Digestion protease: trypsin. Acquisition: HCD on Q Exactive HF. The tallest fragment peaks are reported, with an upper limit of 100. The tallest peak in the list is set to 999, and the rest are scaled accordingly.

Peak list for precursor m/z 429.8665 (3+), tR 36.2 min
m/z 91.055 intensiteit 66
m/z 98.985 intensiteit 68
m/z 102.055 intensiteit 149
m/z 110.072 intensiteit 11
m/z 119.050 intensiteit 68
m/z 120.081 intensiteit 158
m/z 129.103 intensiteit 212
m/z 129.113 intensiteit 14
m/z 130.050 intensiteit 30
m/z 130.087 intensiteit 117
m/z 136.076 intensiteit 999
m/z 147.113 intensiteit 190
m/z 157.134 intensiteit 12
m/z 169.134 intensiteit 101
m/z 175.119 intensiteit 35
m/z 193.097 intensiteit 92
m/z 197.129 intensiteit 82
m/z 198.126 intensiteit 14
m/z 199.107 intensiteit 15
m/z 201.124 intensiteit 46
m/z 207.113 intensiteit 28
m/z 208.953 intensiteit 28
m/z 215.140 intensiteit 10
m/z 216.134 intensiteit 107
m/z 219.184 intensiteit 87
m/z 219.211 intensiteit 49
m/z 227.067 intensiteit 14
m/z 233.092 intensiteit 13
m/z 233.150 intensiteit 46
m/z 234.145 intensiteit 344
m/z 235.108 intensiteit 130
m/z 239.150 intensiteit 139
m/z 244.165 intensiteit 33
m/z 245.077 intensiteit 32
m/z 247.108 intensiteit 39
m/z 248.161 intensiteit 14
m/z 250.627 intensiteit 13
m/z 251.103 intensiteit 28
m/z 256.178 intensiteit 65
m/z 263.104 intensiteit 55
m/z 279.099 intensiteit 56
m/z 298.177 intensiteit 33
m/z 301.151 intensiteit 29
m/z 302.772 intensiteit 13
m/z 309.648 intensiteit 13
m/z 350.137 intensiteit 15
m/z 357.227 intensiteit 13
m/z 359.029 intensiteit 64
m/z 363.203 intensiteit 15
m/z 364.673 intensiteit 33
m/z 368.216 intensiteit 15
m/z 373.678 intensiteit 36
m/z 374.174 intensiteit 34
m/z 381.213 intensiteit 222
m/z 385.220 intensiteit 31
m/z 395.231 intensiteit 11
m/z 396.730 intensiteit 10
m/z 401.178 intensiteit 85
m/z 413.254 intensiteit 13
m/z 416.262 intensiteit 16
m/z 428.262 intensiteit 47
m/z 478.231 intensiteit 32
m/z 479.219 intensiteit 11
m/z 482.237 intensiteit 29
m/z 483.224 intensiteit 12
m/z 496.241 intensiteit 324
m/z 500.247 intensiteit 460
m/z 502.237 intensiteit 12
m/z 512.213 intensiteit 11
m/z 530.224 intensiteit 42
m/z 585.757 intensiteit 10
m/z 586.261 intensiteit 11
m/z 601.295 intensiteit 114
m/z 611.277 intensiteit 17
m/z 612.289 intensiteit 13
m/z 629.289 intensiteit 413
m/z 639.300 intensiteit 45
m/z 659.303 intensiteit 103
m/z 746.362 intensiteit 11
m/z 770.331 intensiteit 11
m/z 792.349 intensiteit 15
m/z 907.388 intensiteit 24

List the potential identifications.
VREDEYDFSK - 99%

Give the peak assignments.
y1 = 147.113 | y2 = 234.145 | y3 = 381.213 | y4 = 496.241 | y5 = 659.303 | b2 = 256.178 | b3 = 385.220 | b4 = 500.247 | b4++ = 250.627 | b5 = 629.289 | b6 = 792.349 | b7 = 907.388 | y1-H2O = 129.103 | y1-NH3 = 130.087 | y2-H2O = 216.134 | y3-H2O = 363.203 | y4-H2O = 478.231 | y4-NH3 = 479.219 | y6-H2O = 770.331 | y9-H2O++ = 585.757 | b2-NH3 = 239.150 | b4-H2O = 482.237 | b4-NH3 = 483.224 | b5-H2O = 611.277 | a3 = 357.227 | a5 = 601.295 | internal FS-CO = 207.113 | internal ED-H2O = 227.067 | internal FS = 235.108 | internal ED = 245.077 | internal YD-CO = 251.103 | internal DF = 263.104 | internal YD = 279.099 | internal DFS = 350.137 | internal RED = 401.178 | internal REDE = 530.224 | E immonium = 102.055 | F immonium = 120.081 | R immonium = 129.113 | Y immonium = 136.076 | y9-H2O++ isotope = 586.261

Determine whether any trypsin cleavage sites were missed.
Yes: after R2 (1 in all).

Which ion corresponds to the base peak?
m/z 136.076 represents Y immonium, namely the immonium ion of tyrosine.